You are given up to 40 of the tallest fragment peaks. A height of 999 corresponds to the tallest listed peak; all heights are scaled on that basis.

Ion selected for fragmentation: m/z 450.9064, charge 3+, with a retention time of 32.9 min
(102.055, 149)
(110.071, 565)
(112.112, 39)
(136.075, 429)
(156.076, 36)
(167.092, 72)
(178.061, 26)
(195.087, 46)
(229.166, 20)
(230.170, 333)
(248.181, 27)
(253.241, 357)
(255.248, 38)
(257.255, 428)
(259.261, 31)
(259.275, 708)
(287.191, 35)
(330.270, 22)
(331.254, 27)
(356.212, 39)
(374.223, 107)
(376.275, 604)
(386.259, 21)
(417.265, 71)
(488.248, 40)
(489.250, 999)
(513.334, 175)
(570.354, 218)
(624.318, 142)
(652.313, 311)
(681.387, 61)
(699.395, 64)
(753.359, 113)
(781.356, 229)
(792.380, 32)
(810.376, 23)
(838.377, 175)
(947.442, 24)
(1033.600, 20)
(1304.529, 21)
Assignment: (+229.16)-GSDYEGHK(+229.16)
Confidence in the match: 99%
Other possibilities: none
Molecular formula: C53[13C]8H93N13[15N]2O19 | Cleavages seen: 7 of 7 | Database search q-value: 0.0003 | Residues whose order the peaks leave open: none
Labelled peaks:
(102.055, 149) <immonium E>
(110.071, 565) <immonium H>
(112.112, 39) <unknown>
(136.075, 429) <immonium Y>
(156.076, 36) <unknown>
(167.092, 72) <internal-GH-28>
(178.061, 26) <unknown>
(195.087, 46) <internal-GH>
(229.166, 20) <unknown>
(230.170, 333) <cleaved tag>
(248.181, 27) <unknown>
(253.241, 357) <unknown>
(255.248, 38) <unknown>
(257.255, 428) <unknown>
(259.261, 31) <unknown>
(259.275, 708) <unknown>
(287.191, 35) <b1>
(330.270, 22) <unknown>
(331.254, 27) <unknown>
(356.212, 39) <b2-18>
(374.223, 107) <b2>
(376.275, 604) <y1>
(386.259, 21) <unknown>
(417.265, 71) <unknown>
(488.248, 40) <unknown>
(489.250, 999) <b3>
(513.334, 175) <y2>
(570.354, 218) <y3>
(624.318, 142) <a4>
(652.313, 311) <b4>
(681.387, 61) <y4-18>
(699.395, 64) <y4>
(753.359, 113) <a5>
(781.356, 229) <b5>
(792.380, 32) <unknown>
(810.376, 23) <a6>
(838.377, 175) <b6>
(947.442, 24) <unknown>
(1033.600, 20) <unknown>
(1304.529, 21) <unknown>

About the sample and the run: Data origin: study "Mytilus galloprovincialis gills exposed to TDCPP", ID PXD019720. The analysed material came from Mytilus galloprovincialis. Sample conditions: run type: fraction series; material: gills; mixed conditions: control, solvent control (acetone) and TDCPP 10 µg/L at 7 and 28 days; extract: high pH reversed-phase peptide fraction; fraction: fraction 6. Cleavage enzyme: trypsin. Data acquired on LTQ Orbitrap Elite.